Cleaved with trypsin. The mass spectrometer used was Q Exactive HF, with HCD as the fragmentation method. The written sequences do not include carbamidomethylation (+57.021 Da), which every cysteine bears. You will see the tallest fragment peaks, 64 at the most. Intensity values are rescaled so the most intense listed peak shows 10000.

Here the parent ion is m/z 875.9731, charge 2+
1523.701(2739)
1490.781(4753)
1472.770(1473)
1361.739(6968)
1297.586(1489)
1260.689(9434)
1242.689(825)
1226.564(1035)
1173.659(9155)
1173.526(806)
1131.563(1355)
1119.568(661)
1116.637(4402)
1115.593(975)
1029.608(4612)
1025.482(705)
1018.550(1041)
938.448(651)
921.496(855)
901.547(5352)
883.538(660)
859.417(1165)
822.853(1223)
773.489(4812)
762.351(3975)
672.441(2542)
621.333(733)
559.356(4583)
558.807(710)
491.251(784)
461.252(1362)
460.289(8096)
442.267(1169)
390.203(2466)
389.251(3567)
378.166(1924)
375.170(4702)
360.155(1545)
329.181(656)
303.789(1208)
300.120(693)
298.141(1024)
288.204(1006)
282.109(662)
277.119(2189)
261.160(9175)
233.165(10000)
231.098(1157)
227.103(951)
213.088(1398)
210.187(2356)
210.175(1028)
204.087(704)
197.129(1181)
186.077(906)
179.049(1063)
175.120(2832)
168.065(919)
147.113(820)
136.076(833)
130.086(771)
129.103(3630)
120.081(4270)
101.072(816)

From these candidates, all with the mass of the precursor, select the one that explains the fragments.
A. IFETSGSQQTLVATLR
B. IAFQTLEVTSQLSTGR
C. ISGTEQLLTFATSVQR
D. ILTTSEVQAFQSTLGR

Answer A: IFETSGSQQTLVATLR.

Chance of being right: 99%
Assignments: 101.072 [imm. Q]; 120.081 [imm. F]; 175.120 [y1]; 213.088 [int. ET-H2O]; 231.098 [int. ET]; 233.165 [a2]; 261.160 [b2]; 277.119 [int. FE]; 288.204 [y2]; 360.155 [int. FET-H2O]; 378.166 [int. FET]; 389.251 [y3]; 390.203 [b3]; 442.267 [y8-H2O^2]; 460.289 [y4]; 491.251 [b4]; 559.356 [y5]; 672.441 [y6]; 773.489 [y7]; 883.538 [y8-H2O]; 901.547 [y8]; 1029.608 [y9]; 1116.637 [y10]; 1173.659 [y11]; 1242.689 [y12-H2O]; 1260.689 [y12]; 1361.739 [y13]; 1472.770 [y14-H2O]; 1490.781 [y14]